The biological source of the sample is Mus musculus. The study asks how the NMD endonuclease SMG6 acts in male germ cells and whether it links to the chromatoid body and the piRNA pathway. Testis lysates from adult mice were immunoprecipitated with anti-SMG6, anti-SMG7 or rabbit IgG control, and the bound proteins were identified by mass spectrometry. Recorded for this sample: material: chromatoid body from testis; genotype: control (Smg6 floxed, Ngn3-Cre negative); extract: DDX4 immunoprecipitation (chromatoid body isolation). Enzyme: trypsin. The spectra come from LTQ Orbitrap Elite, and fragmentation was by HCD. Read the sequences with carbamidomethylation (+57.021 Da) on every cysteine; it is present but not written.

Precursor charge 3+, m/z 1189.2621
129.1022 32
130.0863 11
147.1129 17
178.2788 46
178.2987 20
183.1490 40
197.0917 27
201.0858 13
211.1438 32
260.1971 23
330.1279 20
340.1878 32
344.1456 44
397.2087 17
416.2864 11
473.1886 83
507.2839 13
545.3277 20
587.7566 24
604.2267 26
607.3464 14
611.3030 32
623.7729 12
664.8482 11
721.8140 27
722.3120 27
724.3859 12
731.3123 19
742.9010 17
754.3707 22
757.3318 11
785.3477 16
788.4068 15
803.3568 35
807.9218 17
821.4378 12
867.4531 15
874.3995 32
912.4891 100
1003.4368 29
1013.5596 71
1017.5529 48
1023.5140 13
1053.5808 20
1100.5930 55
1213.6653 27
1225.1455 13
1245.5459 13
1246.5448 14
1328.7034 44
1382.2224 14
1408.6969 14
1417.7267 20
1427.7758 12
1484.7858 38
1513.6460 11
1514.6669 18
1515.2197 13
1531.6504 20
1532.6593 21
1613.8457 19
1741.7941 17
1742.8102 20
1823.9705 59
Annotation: none made
Plausible peptides: no reliable match